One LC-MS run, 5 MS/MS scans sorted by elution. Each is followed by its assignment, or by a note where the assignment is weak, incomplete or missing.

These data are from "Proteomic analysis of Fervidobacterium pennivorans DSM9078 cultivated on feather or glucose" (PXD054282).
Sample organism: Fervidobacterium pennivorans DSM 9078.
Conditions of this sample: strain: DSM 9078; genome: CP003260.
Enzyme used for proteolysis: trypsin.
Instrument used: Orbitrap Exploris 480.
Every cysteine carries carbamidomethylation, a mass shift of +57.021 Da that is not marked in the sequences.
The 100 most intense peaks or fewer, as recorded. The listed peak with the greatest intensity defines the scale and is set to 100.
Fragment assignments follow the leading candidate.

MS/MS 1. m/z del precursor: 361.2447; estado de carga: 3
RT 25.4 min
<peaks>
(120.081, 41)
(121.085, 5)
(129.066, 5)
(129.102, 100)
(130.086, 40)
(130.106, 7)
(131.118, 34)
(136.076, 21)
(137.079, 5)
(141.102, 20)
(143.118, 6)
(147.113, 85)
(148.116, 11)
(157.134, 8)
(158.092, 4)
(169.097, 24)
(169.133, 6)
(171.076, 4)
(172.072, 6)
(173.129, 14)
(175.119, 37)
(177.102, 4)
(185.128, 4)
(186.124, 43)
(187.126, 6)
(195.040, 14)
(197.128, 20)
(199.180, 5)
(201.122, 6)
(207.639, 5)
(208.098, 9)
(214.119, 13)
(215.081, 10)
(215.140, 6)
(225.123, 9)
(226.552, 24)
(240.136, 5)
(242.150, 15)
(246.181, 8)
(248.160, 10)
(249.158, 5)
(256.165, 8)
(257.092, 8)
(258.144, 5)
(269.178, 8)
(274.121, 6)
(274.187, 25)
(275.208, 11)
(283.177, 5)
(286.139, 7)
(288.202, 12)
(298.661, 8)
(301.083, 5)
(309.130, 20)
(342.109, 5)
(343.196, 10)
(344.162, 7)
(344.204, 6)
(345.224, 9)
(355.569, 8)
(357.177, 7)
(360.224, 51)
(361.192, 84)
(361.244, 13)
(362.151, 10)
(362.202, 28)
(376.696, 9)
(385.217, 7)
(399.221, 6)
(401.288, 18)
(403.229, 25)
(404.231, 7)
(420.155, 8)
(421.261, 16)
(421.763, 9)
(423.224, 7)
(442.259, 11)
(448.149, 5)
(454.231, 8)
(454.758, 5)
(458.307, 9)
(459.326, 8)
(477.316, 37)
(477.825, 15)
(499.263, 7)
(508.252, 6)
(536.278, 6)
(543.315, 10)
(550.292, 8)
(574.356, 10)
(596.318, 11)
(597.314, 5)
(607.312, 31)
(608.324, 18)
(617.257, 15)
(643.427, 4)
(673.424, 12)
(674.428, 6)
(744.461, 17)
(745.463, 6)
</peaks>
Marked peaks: [(175.119, "y_1+ +R"), (288.202, "y_2+ +L"), (401.288, "y_3+ +I"), (477.316, "y_8++"), (158.092, "y_1-NH3+"), (283.177, "b_5-NH3++"), (355.569, "p-NH3+++"), (361.244, "p+++")]
Top hit: KLRSPVILR
Probability: 65%

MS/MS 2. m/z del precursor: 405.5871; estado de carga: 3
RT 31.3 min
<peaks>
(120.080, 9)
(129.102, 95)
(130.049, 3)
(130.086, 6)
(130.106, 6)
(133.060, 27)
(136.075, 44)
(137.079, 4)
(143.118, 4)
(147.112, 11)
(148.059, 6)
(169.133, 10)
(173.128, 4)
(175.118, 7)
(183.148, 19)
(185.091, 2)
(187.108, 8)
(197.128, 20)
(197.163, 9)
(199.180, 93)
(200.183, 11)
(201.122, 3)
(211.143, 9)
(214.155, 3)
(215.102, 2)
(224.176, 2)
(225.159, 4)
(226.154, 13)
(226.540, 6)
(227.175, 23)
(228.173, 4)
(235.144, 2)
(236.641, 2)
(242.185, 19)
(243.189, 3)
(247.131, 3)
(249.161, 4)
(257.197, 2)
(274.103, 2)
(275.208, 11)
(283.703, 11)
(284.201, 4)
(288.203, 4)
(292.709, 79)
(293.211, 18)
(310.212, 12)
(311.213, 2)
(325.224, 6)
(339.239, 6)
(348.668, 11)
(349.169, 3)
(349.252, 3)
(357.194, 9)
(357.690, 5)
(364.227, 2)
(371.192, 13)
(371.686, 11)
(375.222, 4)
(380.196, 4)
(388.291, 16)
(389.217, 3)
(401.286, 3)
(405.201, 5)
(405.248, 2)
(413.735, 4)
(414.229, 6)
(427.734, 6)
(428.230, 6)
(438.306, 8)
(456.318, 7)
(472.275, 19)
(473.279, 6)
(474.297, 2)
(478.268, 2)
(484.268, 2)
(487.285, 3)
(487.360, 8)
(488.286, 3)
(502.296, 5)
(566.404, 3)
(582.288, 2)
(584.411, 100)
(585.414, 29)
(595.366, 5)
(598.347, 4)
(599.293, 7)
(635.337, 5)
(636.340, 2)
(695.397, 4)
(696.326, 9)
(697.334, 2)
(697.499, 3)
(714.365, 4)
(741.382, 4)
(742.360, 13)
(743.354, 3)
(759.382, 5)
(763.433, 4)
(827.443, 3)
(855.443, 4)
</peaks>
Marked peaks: nothing assigned
Top hit: no reliable match

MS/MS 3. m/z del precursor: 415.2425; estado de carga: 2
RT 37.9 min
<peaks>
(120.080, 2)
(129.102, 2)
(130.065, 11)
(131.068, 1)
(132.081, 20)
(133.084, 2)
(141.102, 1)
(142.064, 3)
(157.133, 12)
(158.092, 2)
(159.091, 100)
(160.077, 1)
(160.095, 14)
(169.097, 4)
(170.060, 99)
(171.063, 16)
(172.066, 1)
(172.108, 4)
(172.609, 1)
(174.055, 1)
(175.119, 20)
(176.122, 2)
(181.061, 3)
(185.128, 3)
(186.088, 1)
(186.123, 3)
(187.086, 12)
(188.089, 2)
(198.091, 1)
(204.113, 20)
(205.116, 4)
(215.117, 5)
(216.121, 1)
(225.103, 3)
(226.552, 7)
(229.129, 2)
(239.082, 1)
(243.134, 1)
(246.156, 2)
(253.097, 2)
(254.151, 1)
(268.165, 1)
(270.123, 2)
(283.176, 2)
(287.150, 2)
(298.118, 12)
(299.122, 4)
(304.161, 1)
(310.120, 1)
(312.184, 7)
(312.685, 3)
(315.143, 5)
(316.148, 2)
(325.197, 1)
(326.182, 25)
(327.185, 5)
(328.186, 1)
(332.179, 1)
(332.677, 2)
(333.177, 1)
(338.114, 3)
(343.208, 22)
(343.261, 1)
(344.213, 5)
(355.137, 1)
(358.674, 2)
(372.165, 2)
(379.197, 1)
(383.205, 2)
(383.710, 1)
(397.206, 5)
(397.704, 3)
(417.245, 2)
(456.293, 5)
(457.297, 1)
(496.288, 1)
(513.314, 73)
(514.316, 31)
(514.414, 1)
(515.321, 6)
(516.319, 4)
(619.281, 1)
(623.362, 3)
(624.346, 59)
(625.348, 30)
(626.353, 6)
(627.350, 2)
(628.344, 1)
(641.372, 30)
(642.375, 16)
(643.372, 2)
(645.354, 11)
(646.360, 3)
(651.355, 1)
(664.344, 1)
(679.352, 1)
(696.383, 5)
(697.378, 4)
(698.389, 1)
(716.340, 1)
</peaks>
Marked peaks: nothing assigned
Top hit: unidentified
A peptide near this m/z would explain some peaks: WQGLPAR (2+), giving y_1+ 175.119, y_2+ 246.156, b_2+ 315.143, y_3+ 343.208, b_3+ 372.165, y_4+ 456.293, y_5+ 513.314, y_6+ 641.372

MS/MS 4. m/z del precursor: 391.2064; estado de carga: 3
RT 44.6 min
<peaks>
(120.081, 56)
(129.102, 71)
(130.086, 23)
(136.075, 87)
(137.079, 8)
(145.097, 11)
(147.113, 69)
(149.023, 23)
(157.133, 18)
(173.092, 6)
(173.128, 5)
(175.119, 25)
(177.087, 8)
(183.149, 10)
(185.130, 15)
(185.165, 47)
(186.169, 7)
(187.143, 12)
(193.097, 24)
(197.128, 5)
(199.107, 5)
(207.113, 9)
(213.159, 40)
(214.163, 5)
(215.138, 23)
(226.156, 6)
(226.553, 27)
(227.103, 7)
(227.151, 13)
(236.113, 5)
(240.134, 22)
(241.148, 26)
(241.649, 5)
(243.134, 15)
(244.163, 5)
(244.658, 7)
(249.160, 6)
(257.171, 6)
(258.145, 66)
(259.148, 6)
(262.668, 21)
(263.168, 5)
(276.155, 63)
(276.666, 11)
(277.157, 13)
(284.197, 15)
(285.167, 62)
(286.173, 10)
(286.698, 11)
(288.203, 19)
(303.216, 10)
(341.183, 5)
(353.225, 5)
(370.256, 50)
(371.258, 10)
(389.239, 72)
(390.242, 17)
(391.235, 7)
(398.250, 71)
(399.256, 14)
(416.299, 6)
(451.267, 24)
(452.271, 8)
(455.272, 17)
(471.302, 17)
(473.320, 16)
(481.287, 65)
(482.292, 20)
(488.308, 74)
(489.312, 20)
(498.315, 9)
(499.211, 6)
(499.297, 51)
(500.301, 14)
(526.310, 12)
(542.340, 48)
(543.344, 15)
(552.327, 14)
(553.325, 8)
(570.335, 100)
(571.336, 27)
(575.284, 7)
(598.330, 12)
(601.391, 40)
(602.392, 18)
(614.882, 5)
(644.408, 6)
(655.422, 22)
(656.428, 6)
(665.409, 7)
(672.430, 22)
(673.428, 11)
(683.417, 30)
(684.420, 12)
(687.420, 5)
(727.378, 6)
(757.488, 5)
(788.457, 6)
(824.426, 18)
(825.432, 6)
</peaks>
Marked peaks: nothing assigned
Top hit: no confident match
A peptide near this m/z would explain some peaks: RAGLTALVIEK (3+), giving y_1+ 147.113, y_2+ 276.155, b_3+ 285.167, y_3+ 389.239, b_4+ 398.250, y_4+ 488.308, b_5+ 499.297, b_6+ 570.335, y_5+ 601.391, y_6+ 672.430, b_7+ 683.417

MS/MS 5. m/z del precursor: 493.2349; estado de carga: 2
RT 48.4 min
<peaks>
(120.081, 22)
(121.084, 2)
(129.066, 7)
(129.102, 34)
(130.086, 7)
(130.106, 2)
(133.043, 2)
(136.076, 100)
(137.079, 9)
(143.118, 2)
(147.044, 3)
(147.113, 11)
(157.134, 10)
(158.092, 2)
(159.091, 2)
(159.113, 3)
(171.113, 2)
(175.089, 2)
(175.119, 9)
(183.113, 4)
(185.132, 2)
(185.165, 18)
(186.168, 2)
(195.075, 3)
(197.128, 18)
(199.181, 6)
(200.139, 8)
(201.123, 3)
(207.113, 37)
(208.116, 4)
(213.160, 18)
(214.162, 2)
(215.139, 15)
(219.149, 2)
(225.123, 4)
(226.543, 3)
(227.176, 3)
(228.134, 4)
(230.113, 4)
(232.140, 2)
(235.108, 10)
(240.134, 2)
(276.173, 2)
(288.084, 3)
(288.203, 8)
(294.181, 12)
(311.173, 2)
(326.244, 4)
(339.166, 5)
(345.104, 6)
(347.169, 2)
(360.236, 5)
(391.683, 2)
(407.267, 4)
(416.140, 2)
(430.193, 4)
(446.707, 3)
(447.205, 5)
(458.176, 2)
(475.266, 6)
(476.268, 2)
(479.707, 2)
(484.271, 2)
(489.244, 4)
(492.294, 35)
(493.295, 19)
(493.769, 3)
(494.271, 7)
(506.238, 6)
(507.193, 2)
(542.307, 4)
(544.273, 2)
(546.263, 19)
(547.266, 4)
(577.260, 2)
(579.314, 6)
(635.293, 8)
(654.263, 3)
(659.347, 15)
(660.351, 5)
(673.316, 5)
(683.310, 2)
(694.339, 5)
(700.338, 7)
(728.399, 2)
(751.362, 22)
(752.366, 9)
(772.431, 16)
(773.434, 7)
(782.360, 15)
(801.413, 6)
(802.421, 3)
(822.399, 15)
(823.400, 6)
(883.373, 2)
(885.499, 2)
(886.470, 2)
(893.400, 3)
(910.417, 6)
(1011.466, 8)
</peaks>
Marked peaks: [(147.113, "y_1+ +K"), (294.181, "y_2+ +F"), (751.362, "y_6+"), (822.399, "y_7+ +A"), (235.108, "b_2+ +YA"), (129.102, "y_1-H2O+"), (130.086, "y_1-NH3+"), (276.173, "y_2-H2O+"), (207.113, "a_2+"), (120.081, "immonium F"), (136.076, "immonium Y"), (121.084, "immonium F 13C"), (130.106, "y_1-H2O+ 13C"), (137.079, "immonium Y 13C"), (208.116, "a_2+ 13C"), (752.366, "y_6+ 13C"), (823.400, "y_7+ 13C")]
Top hit: YAQEEAFK
Probability: 30%